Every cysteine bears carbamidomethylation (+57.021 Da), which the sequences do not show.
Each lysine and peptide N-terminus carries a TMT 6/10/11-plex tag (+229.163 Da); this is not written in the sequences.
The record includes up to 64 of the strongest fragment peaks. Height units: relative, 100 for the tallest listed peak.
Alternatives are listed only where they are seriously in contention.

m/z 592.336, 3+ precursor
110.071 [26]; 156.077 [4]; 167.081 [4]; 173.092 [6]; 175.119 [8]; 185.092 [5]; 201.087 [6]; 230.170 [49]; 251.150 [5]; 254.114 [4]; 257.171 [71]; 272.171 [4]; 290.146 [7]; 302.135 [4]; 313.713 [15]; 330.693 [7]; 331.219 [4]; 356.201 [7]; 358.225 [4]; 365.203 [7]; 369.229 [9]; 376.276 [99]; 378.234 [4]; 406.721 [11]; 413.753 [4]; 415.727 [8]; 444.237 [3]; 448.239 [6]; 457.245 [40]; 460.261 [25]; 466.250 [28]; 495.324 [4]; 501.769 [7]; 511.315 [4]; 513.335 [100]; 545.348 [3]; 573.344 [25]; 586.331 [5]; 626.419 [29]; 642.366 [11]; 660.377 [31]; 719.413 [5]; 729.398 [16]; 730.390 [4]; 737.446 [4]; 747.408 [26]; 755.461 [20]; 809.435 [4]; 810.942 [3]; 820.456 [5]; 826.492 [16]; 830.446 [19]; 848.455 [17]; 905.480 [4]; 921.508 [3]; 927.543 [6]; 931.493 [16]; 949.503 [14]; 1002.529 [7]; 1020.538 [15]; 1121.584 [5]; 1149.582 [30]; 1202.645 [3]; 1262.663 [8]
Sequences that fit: {"TELSSTTAELHK": "99%"}
PTMs: only the fixed ones | Calculated monoisotopic mass: 1773.9878 Da | Matched intensity: 81% | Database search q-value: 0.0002 | Source protein: Kinesin-like protein KIF20A (Kif20a, P97329) | Protein positions: 699-710 | Observed mass: 1773.986 Da
Annotated peaks: y(1) at 376.28, y(2) at 513.34, y(2)++ at 257.17, y(3) at 626.42, y(3)++ at 313.71, y(4) at 755.46, y(4)++ at 378.23, y(5) at 826.49, y(5)++ at 413.75, y(6) at 927.54, b(1) at 331.22, b(2) at 460.26, b(3) at 573.34, b(4) at 660.38, b(5) at 747.41, b(6) at 848.46, b(7) at 949.50, b(8) at 1020.54, b(9) at 1149.58, b(10) at 1262.66, y(2)-H2O at 495.32, y(4)-H2O at 737.45, y(4)-H2O++ at 369.23, b(4)-H2O at 642.37, b(5)-H2O at 729.40, b(6)-H2O at 830.45, b(7)-H2O at 931.49, b(8)-H2O at 1002.53, a(3) at 545.35, a(5) at 719.41, a(6) at 820.46, a(7) at 921.51, a(9) at 1121.58, prec-H2O+++ at 586.33, internal-TA at 173.09, internal-AE at 201.09, internal-LH at 251.15, internal-TAE at 302.14, imm H at 110.07, tag ion at 230.17

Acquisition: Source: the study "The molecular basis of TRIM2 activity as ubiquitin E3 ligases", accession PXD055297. The study's record names Homo sapiens and Mus musculus. Sample conditions: method: TMT isobaric labelling, high pH reversed-phase fractionation, nanoLC-MS/MS DDA; fraction: fraction 10. Enzyme: trypsin. MS/MS fragmentation: HCD.